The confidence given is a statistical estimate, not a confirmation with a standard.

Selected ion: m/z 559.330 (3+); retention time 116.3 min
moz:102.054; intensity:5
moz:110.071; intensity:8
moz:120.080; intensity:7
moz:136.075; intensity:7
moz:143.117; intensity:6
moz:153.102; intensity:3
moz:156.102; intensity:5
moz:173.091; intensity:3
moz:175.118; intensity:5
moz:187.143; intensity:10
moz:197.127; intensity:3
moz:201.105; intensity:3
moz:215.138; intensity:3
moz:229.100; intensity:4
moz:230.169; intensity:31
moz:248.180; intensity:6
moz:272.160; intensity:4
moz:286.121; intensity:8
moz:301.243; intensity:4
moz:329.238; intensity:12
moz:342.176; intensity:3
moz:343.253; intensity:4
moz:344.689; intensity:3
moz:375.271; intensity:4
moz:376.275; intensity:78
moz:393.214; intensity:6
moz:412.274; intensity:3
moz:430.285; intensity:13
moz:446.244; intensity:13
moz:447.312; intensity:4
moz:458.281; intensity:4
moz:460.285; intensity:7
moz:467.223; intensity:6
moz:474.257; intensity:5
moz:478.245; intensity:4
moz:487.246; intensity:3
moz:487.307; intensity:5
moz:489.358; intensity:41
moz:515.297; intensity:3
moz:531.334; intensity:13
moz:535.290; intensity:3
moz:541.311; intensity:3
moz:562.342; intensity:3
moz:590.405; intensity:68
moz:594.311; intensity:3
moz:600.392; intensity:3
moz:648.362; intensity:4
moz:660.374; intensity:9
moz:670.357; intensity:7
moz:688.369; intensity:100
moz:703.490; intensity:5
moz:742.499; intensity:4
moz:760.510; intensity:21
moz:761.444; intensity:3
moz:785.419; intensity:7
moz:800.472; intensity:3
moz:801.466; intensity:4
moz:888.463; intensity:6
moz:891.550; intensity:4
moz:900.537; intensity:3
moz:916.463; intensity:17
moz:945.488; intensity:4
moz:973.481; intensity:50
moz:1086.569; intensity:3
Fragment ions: 102.054 imm(E), 187.143 IT-CO internal, 197.127 IT-H2O internal, 201.105 PM-CO internal, 215.138 IT internal, 229.100 PM internal, 230.169 tag ion, 272.160 GIT internal, 286.121 PMG internal, 301.243 a1, 329.238 b1, 376.275 y1, 412.274 b2-H2O, 430.285 b2, 489.358 y2, 531.334 a3, 541.311 b3-H2O, 590.405 y3, 660.374 a4, 670.357 b4-H2O, 688.369 b4, 703.490 y4, 742.499 y5-H2O, 760.510 y5, 785.419 b5, 888.463 a6, 891.550 y6, 916.463 b6, 945.488 a7, 973.481 b7, 1086.569 b8
Likeliest peptide: [+229.1629]-VTEEPMGITLK[+229.1629]
Assignment confidence: firm
PTMs: a TMT 6/10/11-plex tag on the N-terminus and a TMT 6/10/11-plex tag on K11 | Chemical formula: C69[13C]8H132N14[15N]2O22S | Intensity explained: 78% | Cleavages seen: 9 of 10 | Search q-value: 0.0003 | Source protein: 55 kDa erythrocyte membrane protein (MPP1, A0ABI7VTB0) | Location: 77-87 | Protein's organism: Felis catus | Stretches of unproven order: none

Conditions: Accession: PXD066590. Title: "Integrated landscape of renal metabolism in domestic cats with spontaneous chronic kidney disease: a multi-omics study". Species of origin: Felis catus. Conditions of this sample: material: kidney cortex. The peptides come from proteins digested with trypsin. Data were collected on Orbitrap Fusion Lumos.